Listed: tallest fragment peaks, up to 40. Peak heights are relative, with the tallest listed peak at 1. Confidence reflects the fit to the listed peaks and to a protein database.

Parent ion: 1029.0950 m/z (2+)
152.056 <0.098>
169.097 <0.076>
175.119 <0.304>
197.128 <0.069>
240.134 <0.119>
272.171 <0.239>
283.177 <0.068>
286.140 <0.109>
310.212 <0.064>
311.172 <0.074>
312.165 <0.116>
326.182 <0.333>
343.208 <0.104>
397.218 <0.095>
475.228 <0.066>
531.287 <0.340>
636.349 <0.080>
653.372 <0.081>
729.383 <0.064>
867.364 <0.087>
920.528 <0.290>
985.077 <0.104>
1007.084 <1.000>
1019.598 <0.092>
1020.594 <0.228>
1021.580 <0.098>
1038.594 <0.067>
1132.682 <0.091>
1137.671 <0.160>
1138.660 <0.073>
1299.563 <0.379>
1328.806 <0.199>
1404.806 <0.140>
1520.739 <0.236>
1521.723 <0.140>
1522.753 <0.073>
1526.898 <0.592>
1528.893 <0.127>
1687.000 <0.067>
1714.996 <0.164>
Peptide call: TTTARPTPVIVPVAPAAAPAR
Confidence in the match: fairly confident, 90%
Elemental formula: C92H157N27O26
Theoretical neutral mass: 2056.1793 Da
Precursor mass error: -1.9 ppm
Matched intensity: 54%
Backbone bonds with an ion: 8 of 20
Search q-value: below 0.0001
Marked peaks:
mz,ion
169.097,int. AP
175.119,y1
197.128,int. PV
240.134,int. APA
286.140,b3-H2O
310.212,int. PVI
311.172,int. APAA
326.182,y3-NH3
343.208,y3
397.218,y4-NH3
531.287,b5
636.349,y7-NH3
653.372,y7
729.383,b7
920.528,y10
1019.598,y11
1038.594,b10
1132.682,y12
1137.671,b11
1328.806,y14
1404.806,b14
1526.898,y16
1714.996,b18

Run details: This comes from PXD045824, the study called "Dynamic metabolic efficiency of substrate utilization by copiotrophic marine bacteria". Species in the dataset: Alteromonas macleodii and Ruegeria pomeroyi DSS-3. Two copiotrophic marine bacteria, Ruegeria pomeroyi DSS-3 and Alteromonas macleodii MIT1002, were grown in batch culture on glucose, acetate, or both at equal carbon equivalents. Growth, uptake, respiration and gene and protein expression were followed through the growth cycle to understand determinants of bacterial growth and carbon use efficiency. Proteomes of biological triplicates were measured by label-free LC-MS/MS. Peptides were produced with trypsin as the protease. The instrument in this experiment was Orbitrap Fusion.